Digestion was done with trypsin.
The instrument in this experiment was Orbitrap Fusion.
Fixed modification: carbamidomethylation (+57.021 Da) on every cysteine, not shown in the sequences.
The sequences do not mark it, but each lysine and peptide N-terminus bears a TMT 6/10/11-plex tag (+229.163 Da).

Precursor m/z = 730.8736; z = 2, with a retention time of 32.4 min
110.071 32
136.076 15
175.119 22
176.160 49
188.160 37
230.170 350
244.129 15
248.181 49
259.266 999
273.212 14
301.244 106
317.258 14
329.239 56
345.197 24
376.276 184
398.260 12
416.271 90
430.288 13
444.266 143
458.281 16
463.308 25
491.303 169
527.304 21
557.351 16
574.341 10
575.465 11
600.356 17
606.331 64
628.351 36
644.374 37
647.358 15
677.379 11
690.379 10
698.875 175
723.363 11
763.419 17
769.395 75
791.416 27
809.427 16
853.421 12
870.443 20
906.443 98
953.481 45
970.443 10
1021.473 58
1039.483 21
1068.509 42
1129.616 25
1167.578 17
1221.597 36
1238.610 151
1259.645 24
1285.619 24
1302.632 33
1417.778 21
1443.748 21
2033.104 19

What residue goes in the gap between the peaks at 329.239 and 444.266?
Peak-to-peak difference 115.027; matches aspartate (D), residue mass 115.027.

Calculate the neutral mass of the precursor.
1459.733 Da. Working: subtract the proton mass 1.00728 from the m/z, then multiply by 2.

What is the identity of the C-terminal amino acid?
K = lysine.

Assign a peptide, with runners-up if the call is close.
  VDM[Oxidation]TYN[Deamidated]DK | 0.99

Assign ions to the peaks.
immonium Y 136.076 | intact tag 230.170 | a1 301.244 | b1 329.239 | y1 376.276 | a2 416.271 | b2 444.266 | y2 491.303 | b3-CH4SO 527.304 | y3 606.331 | b4-CH4SO 628.351 | precursor-CH4SO^2 698.875 | y4 769.395 | b5-CH4SO 791.416 | y5-NH3 853.421 | y5 870.443 | b6-CH4SO 906.443 | y6-CH4SO 953.481 | b6 970.443 | b7-CH4SO 1021.473 | y7-CH4SO 1068.509